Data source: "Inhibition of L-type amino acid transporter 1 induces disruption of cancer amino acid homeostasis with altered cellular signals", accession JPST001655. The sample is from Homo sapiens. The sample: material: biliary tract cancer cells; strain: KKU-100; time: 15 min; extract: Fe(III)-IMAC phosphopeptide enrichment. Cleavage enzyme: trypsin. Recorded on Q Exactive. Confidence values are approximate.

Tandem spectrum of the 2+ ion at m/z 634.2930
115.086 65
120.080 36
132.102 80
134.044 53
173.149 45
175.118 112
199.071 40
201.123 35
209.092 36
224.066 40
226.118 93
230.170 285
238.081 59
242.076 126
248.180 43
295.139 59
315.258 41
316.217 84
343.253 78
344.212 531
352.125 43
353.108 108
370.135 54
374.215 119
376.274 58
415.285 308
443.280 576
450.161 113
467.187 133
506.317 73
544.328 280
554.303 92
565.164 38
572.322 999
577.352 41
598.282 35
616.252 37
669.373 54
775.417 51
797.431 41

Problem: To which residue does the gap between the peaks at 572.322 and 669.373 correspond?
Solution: With a residue mass of 97.053, proline (P) matches the gap of 97.051.

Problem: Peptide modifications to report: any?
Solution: Yes, as follows: a TMT 6/10/11-plex tag on the N-terminus and phosphorylation on S6.

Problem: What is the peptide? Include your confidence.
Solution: [TMT6plex]-NVEPQS[Phospho]GDL [near certain]

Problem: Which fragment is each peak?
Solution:
  132.10 y1+
  344.21 b1+
  443.28 b2+
  572.32 b3+
  669.37 b4+
  797.43 b5+
  598.28 y6-H3PO4+
  316.22 a1+
  415.29 a2+
  544.33 a3+
  226.12 internal PQ
  565.16 internal PQS[Phospho]GD
  230.17 tag ion

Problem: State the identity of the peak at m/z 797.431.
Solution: m/z 797.431 is assigned as b5+, that is, the first 5 residues (NVEPQ), charge 1+.

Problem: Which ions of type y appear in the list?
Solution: y1.

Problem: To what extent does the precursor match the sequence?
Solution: theoretical_mz=634.2921; error=+1.5 ppm.